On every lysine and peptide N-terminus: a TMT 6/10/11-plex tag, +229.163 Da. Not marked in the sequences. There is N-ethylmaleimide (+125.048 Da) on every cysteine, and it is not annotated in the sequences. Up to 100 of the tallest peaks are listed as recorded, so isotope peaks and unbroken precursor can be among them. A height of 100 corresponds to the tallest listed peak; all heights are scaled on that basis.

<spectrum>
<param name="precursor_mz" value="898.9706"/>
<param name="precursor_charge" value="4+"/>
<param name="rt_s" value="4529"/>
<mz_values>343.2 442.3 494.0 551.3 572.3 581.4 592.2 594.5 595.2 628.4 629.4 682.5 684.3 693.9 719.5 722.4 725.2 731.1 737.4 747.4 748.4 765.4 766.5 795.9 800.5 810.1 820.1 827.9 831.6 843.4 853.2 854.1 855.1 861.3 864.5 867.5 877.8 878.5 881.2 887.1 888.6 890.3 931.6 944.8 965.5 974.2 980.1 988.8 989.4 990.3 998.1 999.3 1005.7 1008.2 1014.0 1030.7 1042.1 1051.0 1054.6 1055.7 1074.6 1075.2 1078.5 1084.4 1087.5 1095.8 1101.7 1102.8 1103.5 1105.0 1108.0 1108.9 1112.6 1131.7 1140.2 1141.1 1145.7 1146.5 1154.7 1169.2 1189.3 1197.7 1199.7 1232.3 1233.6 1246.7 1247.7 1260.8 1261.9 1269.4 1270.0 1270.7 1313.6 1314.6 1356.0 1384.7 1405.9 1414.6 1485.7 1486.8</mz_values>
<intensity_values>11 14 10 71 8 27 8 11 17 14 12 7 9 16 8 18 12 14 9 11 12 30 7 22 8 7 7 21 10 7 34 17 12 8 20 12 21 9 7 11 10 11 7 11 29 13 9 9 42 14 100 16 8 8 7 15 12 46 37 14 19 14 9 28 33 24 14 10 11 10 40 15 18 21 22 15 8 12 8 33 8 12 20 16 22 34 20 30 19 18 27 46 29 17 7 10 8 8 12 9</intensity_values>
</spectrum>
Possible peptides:
1. QKTGLDSPTGFDSSDITANSFTVHWVAPR | near certain, 99%
Formula: C154[13C]8H248N40[15N]2O50
Share of listed intensity explained: 41%
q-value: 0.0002
Protein match: Fibronectin (Fn1, P11276)
Taxon: Mus musculus
Measured neutral mass: 3591.853 Da
Order not fixed by the main ion series: Q1-L5, S7-P8, S13-D15, P28-R29
Annotated peaks:
343.2	y3
442.3	y4
494.0	b5^2
551.3	b6^2
628.4	y5
693.9	b9^2
722.4	b10^2
747.4	y6-H2O
748.4	y6-NH3
765.4	y6
766.5	y6 M+1
795.9	b11^2
831.6	y23^3
864.5	y7
931.6	b14-H2O^2
944.8	y17^2
965.5	y8
998.1	b15^2
1054.6	b16^2
1101.7	b6
1102.8	b6 M+1
1105.0	b17^2
1108.0	b27^3
1112.6	y9
1131.7	b18-H2O^2
1145.7	y21-H2O^2
1154.7	y21^2
1197.7	b19^2
1199.7	y10
1246.7	y23^2
1313.6	y11
1384.7	y12
1405.9	b23-H2O^2
1414.6	b23^2
1485.7	y13
1486.8	y13 M+1

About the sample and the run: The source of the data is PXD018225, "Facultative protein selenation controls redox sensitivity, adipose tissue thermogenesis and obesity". The biological source of the sample is Mus musculus. The digestion used trypsin. Acquired on LTQ Orbitrap Velos with CID. Low-resolution MS/MS; allow 0.5 m/z on fragment masses.